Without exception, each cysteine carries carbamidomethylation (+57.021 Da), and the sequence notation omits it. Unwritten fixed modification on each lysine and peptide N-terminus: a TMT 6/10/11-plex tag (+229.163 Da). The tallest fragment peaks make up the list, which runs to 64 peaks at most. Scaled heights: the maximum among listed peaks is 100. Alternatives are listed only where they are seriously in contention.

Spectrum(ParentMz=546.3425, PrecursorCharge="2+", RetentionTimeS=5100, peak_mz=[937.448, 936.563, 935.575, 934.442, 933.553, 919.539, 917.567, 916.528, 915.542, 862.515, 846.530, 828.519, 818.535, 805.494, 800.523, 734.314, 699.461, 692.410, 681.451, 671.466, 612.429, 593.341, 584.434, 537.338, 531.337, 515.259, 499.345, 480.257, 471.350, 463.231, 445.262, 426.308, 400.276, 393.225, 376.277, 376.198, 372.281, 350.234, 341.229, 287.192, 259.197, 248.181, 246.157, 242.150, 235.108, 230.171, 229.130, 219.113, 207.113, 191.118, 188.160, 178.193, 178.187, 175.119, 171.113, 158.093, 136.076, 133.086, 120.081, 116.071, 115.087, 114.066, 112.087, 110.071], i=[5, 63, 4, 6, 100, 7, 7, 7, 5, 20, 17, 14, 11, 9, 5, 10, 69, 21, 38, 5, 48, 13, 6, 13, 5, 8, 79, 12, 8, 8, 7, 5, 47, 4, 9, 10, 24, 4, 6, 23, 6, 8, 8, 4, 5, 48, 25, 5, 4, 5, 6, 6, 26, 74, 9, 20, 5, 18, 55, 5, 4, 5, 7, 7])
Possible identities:
- GIVISFAR (confidence 99%)
Modifications: only the fixed ones | Monoisotopic mass: 1090.6702 Da | Explained intensity: 67%
Peak labels:
  499.345 b_3
  175.119 y_1
  699.461 b_5
  120.081 imm. F
  230.171 whole tag
  612.429 b_4
  400.276 b_2
  681.451 b_5-H2O
  229.130 y_2-NH3
  372.281 a_2
  287.192 b_1
  692.410 y_6
  158.093 y_1-NH3
  846.530 b_6
  828.519 b_6-H2O
  593.341 y_5
  537.338 precursor-H2O++
  480.257 y_4
  818.535 a_6
  376.198 y_3-NH3
  805.494 y_7
  463.231 y_4-NH3
  471.350 a_3
  246.157 y_2
  112.087 imm. R-NH3
  917.567 b_7
  259.197 a_1
  584.434 a_4
  191.118 FA-CO internal
  219.113 FA internal
  235.108 SF internal
  671.466 a_5
  207.113 SF-CO internal
  393.225 y_3

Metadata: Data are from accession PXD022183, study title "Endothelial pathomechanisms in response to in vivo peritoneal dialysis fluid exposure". Sample organism: Homo sapiens. The digest was prepared with trypsin. Which instrument and fragmentation? Q Exactive and HCD.